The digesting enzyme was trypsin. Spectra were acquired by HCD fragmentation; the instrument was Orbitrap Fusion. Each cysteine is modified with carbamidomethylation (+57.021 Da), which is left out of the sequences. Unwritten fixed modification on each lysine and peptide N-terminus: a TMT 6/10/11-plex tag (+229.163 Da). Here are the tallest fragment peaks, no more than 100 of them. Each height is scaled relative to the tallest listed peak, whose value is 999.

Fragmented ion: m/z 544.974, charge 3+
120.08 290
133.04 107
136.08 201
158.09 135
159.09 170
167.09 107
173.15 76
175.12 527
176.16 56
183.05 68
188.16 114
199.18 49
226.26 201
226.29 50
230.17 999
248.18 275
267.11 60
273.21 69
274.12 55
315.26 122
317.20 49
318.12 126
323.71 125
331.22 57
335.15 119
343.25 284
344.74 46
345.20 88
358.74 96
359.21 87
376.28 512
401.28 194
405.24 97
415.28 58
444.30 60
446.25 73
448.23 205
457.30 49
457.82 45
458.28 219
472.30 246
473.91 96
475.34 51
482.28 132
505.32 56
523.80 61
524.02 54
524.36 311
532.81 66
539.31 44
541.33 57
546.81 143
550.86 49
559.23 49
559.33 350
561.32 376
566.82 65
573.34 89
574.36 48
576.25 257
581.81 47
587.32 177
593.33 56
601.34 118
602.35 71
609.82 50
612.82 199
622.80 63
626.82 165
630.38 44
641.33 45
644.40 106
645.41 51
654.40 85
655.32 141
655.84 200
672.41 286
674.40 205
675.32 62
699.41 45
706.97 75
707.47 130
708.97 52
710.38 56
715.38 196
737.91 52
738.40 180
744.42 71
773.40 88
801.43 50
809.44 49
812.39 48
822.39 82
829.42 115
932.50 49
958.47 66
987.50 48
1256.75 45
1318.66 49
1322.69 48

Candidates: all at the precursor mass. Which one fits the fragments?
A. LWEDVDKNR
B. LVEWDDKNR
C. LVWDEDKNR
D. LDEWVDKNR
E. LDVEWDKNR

LDEWVDKNR, option D. b and y ions matched to peaks: 5 for A, 4 for B, 4 for C, 8 for D and 5 for E.

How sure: very likely
Identified fragments: 158.09: y1-NH3 | 159.09: imm. W | 175.12: y1 | 230.17: tag ion | 315.26: a1 | 323.71: y3^2 | 343.25: b1 | 458.28: b2 | 523.80: y6^2 | 559.33: a3 | 587.32: b3 | 744.42: y4-NH3 | 773.40: b4 | 987.50: b6